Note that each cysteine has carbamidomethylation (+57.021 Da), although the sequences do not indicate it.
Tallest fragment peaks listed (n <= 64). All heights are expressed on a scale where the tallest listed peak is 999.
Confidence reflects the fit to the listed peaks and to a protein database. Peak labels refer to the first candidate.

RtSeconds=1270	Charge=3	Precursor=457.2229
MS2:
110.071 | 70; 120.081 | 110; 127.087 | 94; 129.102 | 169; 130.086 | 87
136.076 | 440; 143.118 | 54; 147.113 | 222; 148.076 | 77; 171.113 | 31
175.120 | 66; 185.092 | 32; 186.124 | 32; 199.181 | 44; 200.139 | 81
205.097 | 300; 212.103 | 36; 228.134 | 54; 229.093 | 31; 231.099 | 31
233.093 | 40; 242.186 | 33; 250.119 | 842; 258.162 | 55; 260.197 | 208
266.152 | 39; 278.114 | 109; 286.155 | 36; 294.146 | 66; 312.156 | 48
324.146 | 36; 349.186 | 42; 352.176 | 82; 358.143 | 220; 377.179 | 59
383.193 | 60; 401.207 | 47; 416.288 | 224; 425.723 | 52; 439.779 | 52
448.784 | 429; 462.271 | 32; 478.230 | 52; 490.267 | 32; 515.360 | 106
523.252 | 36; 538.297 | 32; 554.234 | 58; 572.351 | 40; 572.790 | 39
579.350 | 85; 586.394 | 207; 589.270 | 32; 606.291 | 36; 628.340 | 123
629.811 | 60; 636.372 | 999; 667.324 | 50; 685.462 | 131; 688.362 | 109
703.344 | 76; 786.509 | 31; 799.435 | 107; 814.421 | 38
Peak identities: {"immonium H": 110.071, "y1-H2O": 129.102, "y1-NH3": 130.086, "y1": 147.113, "b2": 324.146, "y6 2+": 352.176, "y4": 478.230, "b4": 554.234, "y5-NH3": 589.270, "y5": 606.291, "b5": 667.324, "y6": 703.344}
Sequences that fit:
- WHETLPQMAEK [0.90]
Mods: none
Chemical formula: C61H92N16O18S
Precursor mass error: -2.0 ppm
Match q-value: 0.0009
Residues the ladder does not order: W1-H2, E3-T4, M8-E10

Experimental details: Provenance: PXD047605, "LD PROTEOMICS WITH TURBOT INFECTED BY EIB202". Taxon: Scophthalmus maximus. Conditions of this sample: material: liver lipid droplets; time: 48 hours post-injection; treatment: PBS injection (control). Enzyme used for proteolysis: trypsin. The instrument in this experiment was Q Exactive HF; ions were fragmented by HCD.